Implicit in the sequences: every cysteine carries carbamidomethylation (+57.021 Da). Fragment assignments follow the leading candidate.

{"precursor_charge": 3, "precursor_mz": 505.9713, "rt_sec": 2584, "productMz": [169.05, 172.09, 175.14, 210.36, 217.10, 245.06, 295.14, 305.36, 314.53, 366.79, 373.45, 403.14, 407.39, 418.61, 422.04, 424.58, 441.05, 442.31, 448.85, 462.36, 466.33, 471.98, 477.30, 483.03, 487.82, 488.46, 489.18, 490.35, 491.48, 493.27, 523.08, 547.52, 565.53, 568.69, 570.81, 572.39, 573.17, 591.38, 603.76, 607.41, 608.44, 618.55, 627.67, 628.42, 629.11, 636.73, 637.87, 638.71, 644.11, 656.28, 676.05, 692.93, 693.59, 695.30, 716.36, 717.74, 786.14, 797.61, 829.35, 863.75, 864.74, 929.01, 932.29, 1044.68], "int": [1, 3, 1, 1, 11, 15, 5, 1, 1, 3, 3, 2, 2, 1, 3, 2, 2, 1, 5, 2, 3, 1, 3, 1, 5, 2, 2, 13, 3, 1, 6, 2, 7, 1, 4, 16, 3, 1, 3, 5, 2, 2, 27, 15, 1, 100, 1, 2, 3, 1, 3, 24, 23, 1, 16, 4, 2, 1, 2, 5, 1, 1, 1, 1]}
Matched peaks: 490.35: y4 | 618.55: y5 +K | 466.33: y8 2+ +AEL | 523.08: y9 2+ +L | 572.39: y10 2+ +V | 636.73: y11 2+ +Q | 692.93: y12 2+ +L | 245.06: b2 +ML | 217.10: a2 | 627.67: y11-H2O 2+ or b11-NH3 2+ | 491.48: y4 13C
Possible identities:
1. MLQVLAELKFPVK - 0.99
Modifications: none
Molecular formula: C72H122N16O17S
Error: +1.7 ppm
Organism: Acetobacterium wieringae
Neutral mass: 1514.892 Da
Order not shown by the fragments: A6-L8, F10-K13

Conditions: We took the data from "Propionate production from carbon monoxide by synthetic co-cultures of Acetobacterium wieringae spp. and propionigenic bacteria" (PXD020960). The study's record names Acetobacterium wieringae and Anaerotignum neopropionicum DSM 3847. Experimental condition: strain: Acetobacterium wieringae strain JM + Anaerotignum neopropionicum DSM 3847; material: cell pellet; treatment: carbon monoxide with 20 mM acetate; medium: basal medium with 1 mM formate, 0.1 g/L yeast extract, 20 mM acetate, CO/N2/CO2 (50:30:20) headspace; time: day 4; extract: SDS lysate, in-gel trypsin digest; fraction: gel slice 2. The sample was digested using trypsin. Precursors were fragmented using CID; instrument: LTQ Orbitrap. Fragment masses are of low resolution, good to about 0.5 m/z.